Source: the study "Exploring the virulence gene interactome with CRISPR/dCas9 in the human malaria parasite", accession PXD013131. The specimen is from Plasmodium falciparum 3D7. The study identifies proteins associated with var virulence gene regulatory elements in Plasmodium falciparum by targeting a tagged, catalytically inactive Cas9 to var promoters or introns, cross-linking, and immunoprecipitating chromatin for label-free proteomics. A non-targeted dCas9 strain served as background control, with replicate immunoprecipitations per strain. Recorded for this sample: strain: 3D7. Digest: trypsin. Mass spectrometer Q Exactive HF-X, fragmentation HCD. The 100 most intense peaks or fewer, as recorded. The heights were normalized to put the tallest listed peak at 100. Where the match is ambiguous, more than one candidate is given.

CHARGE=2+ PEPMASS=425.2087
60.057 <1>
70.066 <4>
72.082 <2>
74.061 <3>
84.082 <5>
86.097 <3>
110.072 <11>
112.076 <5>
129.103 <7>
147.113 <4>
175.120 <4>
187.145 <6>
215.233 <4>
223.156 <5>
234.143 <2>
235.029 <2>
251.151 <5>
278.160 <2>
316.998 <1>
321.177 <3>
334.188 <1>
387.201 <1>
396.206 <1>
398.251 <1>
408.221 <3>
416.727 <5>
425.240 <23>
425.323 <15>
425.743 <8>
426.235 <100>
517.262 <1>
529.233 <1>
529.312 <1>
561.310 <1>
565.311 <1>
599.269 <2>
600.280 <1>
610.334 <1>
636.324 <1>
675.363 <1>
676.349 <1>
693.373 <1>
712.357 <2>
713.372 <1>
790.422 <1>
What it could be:
- HLYDSSK: 0.99
Precursor error: +0.0 ppm | Bond coverage: 5 of 6 | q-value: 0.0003 | Source protein: Plasmepsin II (PMII, Q8I6V3) | Species: Plasmodium falciparum | Order not shown by the fragments: Y3-D4
Matched peaks: 147.113 y1+, 234.143 y2+, 321.177 y3+, 599.269 y5+, 712.357 y6+, 251.151 b2+, 529.233 b4+, 129.103 y1-H2O+, 396.206 b3-H2O+, 223.156 a2+, 84.082 immonium K-NH3, 86.097 immonium L/I, 110.072 immonium H